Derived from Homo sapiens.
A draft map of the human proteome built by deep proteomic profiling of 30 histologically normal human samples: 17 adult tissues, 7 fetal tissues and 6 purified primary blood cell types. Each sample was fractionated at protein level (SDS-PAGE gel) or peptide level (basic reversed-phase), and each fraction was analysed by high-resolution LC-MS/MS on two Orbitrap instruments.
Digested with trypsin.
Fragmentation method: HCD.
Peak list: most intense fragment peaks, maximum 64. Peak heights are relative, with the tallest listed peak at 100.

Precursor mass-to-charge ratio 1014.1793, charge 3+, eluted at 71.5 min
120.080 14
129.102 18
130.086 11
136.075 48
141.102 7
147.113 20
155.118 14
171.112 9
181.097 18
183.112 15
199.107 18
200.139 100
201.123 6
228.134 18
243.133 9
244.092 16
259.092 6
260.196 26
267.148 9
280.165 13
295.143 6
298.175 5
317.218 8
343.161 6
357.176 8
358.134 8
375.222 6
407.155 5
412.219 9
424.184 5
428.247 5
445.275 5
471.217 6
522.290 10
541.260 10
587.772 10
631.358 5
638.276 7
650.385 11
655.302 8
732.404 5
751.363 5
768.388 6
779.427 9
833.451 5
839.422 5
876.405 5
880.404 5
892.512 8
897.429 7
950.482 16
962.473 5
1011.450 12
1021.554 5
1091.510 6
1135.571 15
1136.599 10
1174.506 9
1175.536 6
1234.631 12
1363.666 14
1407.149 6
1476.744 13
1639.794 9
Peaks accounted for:
  147.113 y1
  260.196 y2
  375.222 y3
  522.290 y4
  650.385 y5
  779.427 y6
  892.512 y7
  1021.554 y8
  228.134 b2
  768.388 b7
  129.102 y1-H2O
  130.086 y1-NH3
  751.363 b7-NH3
  200.139 a2
  171.112 internal PT-CO
  181.097 internal PT-H2O
  183.112 internal TV-H2O
  199.107 internal PT
  201.123 internal TV
  243.133 internal LE
  244.092 internal NE
  280.165 internal PTV-H2O
  298.175 internal PTV
  343.161 internal VNE
  357.176 internal ENL
  358.134 internal NEN
  407.155 internal ENY
  412.219 internal PTVN
  471.217 internal NENL
  541.260 internal PTVNE
  655.302 internal PTVNEN
  120.080 imm(F)
  136.075 imm(Y)
Putative peptide: NIPTVNENLENYYLEVNQ(+0.98)LEKFDIK
Reliability: medium, 70%
Alternative assignments: NIPTVNENLENYYLEVNQLEKFDIK at M+1 - very low, 5%; NIPTVNENLEN(+0.98)YYLEVNQLEKFDIK - very low, 5%
Observed mass: 3039.516 Da